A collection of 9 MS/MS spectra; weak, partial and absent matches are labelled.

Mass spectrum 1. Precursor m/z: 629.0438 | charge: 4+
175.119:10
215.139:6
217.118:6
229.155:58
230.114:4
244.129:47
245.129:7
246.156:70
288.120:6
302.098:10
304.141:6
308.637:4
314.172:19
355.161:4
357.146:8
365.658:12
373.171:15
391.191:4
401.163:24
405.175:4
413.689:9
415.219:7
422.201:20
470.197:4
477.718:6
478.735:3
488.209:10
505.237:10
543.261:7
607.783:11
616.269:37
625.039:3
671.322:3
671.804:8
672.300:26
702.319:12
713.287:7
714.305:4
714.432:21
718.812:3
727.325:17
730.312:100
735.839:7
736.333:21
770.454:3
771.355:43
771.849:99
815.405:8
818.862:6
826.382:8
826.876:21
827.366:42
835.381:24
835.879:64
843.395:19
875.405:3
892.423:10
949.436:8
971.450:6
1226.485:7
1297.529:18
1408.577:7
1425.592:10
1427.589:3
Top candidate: DRDTQNLQAQEEEREFYN(+0.98)AR - highly likely
PTMs: deamidation on N18 | Chemical formula: C103H157N33O41
Fragment matches:
ion	m/z
y1	175.119
internal TQ	230.114
y2	246.156
b5++	308.637
b6-NH3++	357.146
b6++	365.658
b7-NH3++	413.689
b7++	422.201
b4-H2O	470.197
b8-NH3++	477.718
y7++	478.735
b4	488.209
y8++	543.261
y9++	607.783
b5	616.269
y5	671.322
y10++	672.300
a6	702.319
b6-NH3	713.287
y11-H2O++	727.325
b6	730.312
y11++	736.333
y12++	771.849
a7	815.405
b7-NH3	826.382
y13-H2O++	826.876
y13-NH3++	827.366
y13++	835.879
b7	843.395
y14++	892.423
y15++	949.436
b8	971.450

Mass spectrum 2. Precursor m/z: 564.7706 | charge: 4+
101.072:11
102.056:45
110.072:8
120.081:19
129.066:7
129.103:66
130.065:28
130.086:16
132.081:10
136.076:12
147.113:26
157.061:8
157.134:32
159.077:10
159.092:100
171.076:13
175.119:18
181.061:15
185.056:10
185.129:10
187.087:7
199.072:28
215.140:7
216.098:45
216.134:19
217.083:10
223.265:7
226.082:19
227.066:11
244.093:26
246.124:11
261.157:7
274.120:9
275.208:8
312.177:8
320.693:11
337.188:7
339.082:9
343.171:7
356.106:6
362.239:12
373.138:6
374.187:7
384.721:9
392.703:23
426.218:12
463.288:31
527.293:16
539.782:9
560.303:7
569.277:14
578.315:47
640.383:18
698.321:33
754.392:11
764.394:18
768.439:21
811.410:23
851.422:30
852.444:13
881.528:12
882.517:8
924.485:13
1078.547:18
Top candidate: N(+0.98)QQDDGKMFIGGLSWDTSKK - more likely than not; NQ(+0.98)QDDGKMFIGGLSWDTSKK - less likely
The peaks do not settle the modification site.
Fragment matches (top candidate):
ion	m/z
imm Q	101.072
imm F	120.081
y1-H2O	129.103
y1-NH3	130.086
y1	147.113
imm W	159.092
internal DT-H2O	199.072
a2	216.098
internal SK	216.134
internal DT	217.083
b2-H2O	226.082
b2-NH3	227.066
b2	244.093
internal SW-CO	246.124
internal SW	274.120
y2	275.208
y3	362.239
y6-NH3++	374.187
y7++	426.218
y4	463.288
y10++	539.782
y5-H2O	560.303
y5	578.315
y6	764.394
y7	851.422
y10	1078.547

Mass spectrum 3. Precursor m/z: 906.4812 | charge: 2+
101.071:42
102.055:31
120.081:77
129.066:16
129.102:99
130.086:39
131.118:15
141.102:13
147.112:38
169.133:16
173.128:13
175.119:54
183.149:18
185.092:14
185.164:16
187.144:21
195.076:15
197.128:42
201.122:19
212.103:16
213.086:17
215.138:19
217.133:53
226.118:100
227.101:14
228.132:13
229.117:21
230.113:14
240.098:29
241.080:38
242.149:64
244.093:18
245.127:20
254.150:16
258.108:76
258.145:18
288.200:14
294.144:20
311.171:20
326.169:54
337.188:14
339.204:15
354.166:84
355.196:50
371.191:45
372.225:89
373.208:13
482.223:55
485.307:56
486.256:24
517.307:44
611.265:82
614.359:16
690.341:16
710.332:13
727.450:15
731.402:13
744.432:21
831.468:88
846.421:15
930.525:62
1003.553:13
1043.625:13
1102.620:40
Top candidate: (-17.03)-QELQEVVEFLKNPQK - almost certain
PTMs: cyclisation to pyroglutamate on the N-terminus | Chemical formula: C82H130N20O26
Fragment matches:
ion	m/z
imm Q	101.071
imm E	102.055
imm F	120.081
y1-H2O	129.102
y1-NH3	130.086
y1	147.112
a2	213.086
b2	241.080
y2-NH3	258.145
a3	326.169
b3	354.166
y3-NH3	355.196
internal ELQ	371.191
y3	372.225
b4	482.223
b5	611.265
y5	614.359
b6	710.332
y6	727.450
y8	1003.553
y9	1102.620

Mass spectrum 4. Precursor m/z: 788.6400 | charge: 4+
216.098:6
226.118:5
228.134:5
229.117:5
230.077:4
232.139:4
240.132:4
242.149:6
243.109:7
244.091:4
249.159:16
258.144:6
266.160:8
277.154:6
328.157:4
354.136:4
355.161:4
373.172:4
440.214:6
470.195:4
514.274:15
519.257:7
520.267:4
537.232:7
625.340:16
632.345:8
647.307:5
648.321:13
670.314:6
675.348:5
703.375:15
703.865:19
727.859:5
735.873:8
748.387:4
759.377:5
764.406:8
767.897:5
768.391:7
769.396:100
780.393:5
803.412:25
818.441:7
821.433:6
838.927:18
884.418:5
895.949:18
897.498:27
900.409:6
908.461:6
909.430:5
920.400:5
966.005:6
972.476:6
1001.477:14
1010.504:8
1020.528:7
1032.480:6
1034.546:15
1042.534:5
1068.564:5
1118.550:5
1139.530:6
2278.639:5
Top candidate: IYQNIQDGSLDLNAAESGVQHKPSAPQGGR as its M+1 isotope - about even; IYQNIQDGSLDLN(+0.98)AAESGVQHKPSAPQGGR - less likely; IYQNIQ(+0.98)DGSLDLNAAESGVQHKPSAPQGGR - less likely
Fragment matches (top candidate):
ion	m/z
internal QD-CO	216.098
internal PQ	226.118
internal NI	228.134
internal LD	229.117
y2	232.139
internal GSL-H2O	240.132
internal IQ	242.149
internal QN	243.109
internal QD	244.091
a2	249.159
internal GSL	258.144
internal HK	266.160
b2	277.154
y7-NH3++	328.157
internal DGSL	373.172
y5	514.274
b4	519.257
b5	632.345
y14++	703.375
y23+++	759.377
y15++	767.897
y8	769.396
y16++	803.412
y17++	838.927
y18++	895.949
y9	897.498
b9-H2O	1001.477
y10	1034.546
b21-H2O++	1118.550

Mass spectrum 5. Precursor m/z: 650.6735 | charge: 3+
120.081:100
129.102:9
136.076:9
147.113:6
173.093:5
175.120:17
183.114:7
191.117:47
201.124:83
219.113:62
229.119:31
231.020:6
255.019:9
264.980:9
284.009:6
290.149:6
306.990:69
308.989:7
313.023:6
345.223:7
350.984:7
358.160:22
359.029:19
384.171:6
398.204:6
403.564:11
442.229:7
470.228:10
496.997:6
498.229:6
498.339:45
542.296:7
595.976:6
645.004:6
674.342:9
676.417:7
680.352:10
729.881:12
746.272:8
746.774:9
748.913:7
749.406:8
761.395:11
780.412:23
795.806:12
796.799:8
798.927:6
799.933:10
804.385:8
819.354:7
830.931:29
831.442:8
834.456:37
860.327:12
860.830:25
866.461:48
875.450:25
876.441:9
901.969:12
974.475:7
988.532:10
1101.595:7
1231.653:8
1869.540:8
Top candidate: FAATTVEEILAKM(+15.99)EQPR - almost certain
PTMs: oxidation on M13 | Chemical formula: C85H140N22O28S
Fragment matches:
ion	m/z
imm F	120.081
y1	175.120
a2	191.117
b2	219.113
b3	290.149
internal VEE	358.160
y9-H2O++	542.296
precursor-NH3+++	645.004
y11++	680.352
y12++	729.881
y13++	780.412
y14++	830.931
y15-CH4SO++	834.456
y15++	866.461
y7	875.450
y16++	901.969
y8	988.532
y9	1101.595

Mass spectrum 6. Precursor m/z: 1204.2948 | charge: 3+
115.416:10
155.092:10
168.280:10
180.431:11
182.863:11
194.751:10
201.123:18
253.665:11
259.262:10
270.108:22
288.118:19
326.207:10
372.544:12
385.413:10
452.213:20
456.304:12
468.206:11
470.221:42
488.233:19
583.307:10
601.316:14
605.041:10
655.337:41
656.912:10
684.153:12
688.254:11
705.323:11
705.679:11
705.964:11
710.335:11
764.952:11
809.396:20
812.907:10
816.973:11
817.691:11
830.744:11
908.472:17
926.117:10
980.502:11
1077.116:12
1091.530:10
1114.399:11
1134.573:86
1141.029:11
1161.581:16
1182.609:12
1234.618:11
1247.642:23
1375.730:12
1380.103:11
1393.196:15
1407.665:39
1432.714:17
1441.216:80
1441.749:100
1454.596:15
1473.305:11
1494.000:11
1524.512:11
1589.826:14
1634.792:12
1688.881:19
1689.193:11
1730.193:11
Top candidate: ATDLSIQPPSADLEVQAGQVDVKLPEGPVPEGAGPK as its M+1 isotope - about even; ATDLSIQPPSADLEVQ(+0.98)AGQVDVKLPEGPVPEGAGPK - less likely; ATDLSIQPPSADLEVQAGQ(+0.98)VDVKLPEGPVPEGAGPK - less likely
Fragment matches (top candidate):
ion	m/z
b3-H2O	270.108
b3	288.118
internal PPSAD	468.206
b5-H2O	470.221
b5	488.233
b6-H2O	583.307
b6	601.316
y7	655.337
b8-NH3	809.396
y10	908.472
y12	1134.573

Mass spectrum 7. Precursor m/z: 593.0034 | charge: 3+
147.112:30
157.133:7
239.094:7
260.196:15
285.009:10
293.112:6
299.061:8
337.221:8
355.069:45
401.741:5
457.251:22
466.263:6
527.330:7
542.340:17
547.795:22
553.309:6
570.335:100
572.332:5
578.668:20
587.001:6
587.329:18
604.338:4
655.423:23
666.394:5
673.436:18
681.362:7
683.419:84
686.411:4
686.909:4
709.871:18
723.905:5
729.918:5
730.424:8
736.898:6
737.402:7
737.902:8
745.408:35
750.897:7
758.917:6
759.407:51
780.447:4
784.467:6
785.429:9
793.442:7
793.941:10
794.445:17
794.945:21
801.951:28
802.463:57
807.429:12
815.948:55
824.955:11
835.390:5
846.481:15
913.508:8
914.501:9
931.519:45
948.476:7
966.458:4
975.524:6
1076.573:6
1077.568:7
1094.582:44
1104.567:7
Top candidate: (+43.01)-RISGLIYEETRGVLK - almost certain
PTMs: carbamylation on the N-terminus | Chemical formula: C78H133N23O24
Fragment matches:
ion	m/z
y1	147.112
y2	260.196
internal YE	293.112
y6++	337.221
y7++	401.741
b4	457.251
y8++	466.263
a5	542.340
y9++	547.795
b5-NH3	553.309
b5	570.335
precursor-H2O+++	587.001
precursor-NH3+++	587.329
y10++	604.338
y6-H2O	655.423
b6-NH3	666.394
y6	673.436
b11++	681.362
b6	683.419
b12++	709.871
y13-H2O++	723.905
b13-NH3++	750.897
b13++	759.407
y14-H2O++	780.447
y7-H2O	784.467
b14-NH3++	807.429
b14++	815.948
b7	846.481
y8-H2O	913.508
y8-NH3	914.501
y8	931.519
b8	975.524
y9-H2O	1076.573
y9-H2O M+1	1077.568
y9	1094.582
b9	1104.567

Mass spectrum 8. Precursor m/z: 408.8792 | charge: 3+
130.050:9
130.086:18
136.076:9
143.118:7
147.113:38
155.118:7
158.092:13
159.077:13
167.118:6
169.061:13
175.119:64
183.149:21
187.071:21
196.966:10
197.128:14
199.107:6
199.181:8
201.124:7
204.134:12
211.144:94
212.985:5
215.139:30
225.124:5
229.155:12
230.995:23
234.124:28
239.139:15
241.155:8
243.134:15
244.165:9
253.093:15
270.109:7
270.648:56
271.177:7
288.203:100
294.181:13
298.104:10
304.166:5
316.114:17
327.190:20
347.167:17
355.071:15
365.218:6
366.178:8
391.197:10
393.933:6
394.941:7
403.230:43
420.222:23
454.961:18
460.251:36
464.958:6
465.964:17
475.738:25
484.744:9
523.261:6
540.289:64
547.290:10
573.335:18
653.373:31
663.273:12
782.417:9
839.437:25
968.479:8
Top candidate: (+42.01)-TLEGELHDLR - almost certain
PTMs: acetylation on the N-terminus | Chemical formula: C52H85N15O19
Fragment matches:
ion	m/z
y1-NH3	158.092
internal EG-CO	159.077
internal EG-H2O	169.061
y1	175.119
internal EG	187.071
internal LE-CO	215.139
internal LE-H2O	225.124
a2	229.155
b2-H2O	239.139
internal LE	243.134
internal HD	253.093
y4++	270.648
y2-NH3	271.177
y2	288.203
internal EGE-H2O	298.104
internal EGE	316.114
y5++	327.190
internal LHD	366.178
y3	403.230
y7++	420.222
y8-H2O++	475.738
y8++	484.744
y4-NH3	523.261
y4	540.289
y5	653.373
y6	782.417
y7	839.437
y8	968.479

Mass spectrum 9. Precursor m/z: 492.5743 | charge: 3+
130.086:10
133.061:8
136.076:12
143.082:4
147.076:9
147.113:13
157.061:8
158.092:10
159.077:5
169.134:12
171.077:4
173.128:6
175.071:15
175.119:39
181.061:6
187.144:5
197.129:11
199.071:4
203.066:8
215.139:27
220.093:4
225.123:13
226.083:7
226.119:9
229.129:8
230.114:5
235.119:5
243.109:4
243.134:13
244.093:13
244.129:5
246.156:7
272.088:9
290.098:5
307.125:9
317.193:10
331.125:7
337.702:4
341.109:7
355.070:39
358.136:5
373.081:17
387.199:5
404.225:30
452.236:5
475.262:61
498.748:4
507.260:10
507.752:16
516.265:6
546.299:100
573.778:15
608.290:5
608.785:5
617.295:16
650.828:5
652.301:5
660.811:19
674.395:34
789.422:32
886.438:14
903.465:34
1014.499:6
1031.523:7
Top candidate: (+42.01)-LSSDQNDKAASAAR - almost certain
PTMs: acetylation on the N-terminus | Chemical formula: C58H98N20O25
Fragment matches:
ion	m/z
internal AA	143.082
internal SS-CO	147.076
internal SS-H2O	157.061
y1-NH3	158.092
internal AS	159.077
internal SS	175.071
y1	175.119
internal SD	203.066
a2	215.139
b2-H2O	225.123
y2-NH3	229.129
internal AAS	230.114
internal QN	243.109
b2	243.134
internal DQ	244.093
internal DK	244.129
y2	246.156
internal SSD-H2O	272.088
internal SSD	290.098
y3	317.193
internal SDQ	331.125
y7++	337.702
internal DQN	358.136
y4-NH3	387.199
y4	404.225
y9++	452.236
y5	475.262
y10-H2O++	507.260
y10-NH3++	507.752
y10++	516.265
y6	546.299
y11++	573.778
y12-H2O++	608.290
y12-NH3++	608.785
y12++	617.295
y13-NH3++	652.301
y13++	660.811
y7	674.395
y8	789.422
y9-NH3	886.438
y9	903.465
y10-NH3	1014.499
y10	1031.523

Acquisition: Sampled organism(s): Homo sapiens. The enzyme used for digestion was trypsin. MS/MS fragmentation: HCD.